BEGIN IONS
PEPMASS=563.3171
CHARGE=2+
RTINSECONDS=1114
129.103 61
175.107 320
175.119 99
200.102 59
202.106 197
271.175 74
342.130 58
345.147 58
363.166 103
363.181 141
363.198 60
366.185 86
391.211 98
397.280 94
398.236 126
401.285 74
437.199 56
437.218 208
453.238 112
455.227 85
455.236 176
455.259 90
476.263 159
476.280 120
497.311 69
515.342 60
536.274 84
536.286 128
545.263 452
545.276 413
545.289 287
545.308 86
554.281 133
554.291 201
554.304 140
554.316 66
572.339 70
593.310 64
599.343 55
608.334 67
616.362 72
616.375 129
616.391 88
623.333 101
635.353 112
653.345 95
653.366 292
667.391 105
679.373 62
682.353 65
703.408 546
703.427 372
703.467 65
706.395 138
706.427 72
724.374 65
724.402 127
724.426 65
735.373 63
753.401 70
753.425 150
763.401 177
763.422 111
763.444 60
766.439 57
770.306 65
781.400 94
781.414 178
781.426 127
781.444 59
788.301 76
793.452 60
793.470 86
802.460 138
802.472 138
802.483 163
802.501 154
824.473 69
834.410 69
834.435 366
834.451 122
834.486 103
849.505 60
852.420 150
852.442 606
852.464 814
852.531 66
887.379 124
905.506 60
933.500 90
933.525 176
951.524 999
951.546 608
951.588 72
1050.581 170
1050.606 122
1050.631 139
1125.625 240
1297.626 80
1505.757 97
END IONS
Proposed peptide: TGPGAAVVAGAVVG [very strong]
Molecular formula: C49H84N14O16
Mass error: +0.6 ppm
Intensity explained: 31%
Precursor neutral mass: 1124.620 Da
Annotated peaks: 951.524 (b12), 852.464 (b11), 175.107 (y2), 653.366 (b8), 1125.625 (prec), 437.218 (b6-H2O), 554.291 (b7), 763.401 (b10-H2O), 933.525 (b12-H2O), 753.425 (a10), 706.395 (b9-H2O), 536.286 (b7-H2O), 781.426 (b10), 724.402 (b9), 834.451 (b11-H2O), 1050.606 (b13), 635.353 (b8-H2O), 455.227 (b6), 572.339 (y7), 554.316 (prec-H2O^2+), 200.102 (internal GAA)

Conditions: The biological source of the sample is Homo sapiens. Recorded for this sample: run type: fraction series; strain: IHW09090; material: HLA-homozygous B lymphoblastoid cells; medium: RPMI with 15% fetal bovine serum and sodium pyruvate; extract: HLA-DQ-bound peptides (SPVL3 antibody affinity eluate); fraction: RP-HPLC fraction 20. No protease was used to prepare these peptides. The instrument used was TripleTOF 5600.